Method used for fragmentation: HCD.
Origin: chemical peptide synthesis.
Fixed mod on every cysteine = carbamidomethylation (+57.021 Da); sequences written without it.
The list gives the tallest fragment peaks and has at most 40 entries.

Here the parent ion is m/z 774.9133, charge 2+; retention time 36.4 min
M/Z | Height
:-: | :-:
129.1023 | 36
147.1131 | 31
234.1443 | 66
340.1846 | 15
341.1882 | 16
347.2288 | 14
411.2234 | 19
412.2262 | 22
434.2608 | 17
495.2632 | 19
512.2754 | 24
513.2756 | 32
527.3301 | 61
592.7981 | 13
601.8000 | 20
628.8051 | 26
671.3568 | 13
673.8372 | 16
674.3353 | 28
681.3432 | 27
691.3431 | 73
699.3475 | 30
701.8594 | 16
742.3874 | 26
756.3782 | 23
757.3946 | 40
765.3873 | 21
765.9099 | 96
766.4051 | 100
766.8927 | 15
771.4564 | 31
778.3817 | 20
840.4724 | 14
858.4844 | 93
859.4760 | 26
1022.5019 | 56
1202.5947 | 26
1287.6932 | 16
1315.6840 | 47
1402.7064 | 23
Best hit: LRGSLPFSPCSLSK (prob. 99%)
Elemental formula: C68H113N19O20S
Theoretical neutral mass: 1547.8130 Da
Precursor error: -0.6 ppm
Intensity explained: 66%
Residues the ladder does not order: L1-L5, P6-F7, P9-C10
Ions assigned: 129.1023 -> y1-H2O; 147.1131 -> y1; 234.1443 -> y2; 347.2288 -> y3; 434.2608 -> y4; 527.3301 -> b5; 592.7981 -> b11-H2O 2+; 601.8000 -> b11 2+; 691.3431 -> y6; 701.8594 -> b13 2+; 765.9099 -> parent-H2O 2+; 766.4051 -> parent-NH3 2+; 771.4564 -> b7; 778.3817 -> y7; 840.4724 -> b8-H2O; 858.4844 -> b8; 1022.5019 -> y9; 1202.5947 -> b11; 1287.6932 -> a12; 1315.6840 -> b12; 1402.7064 -> b13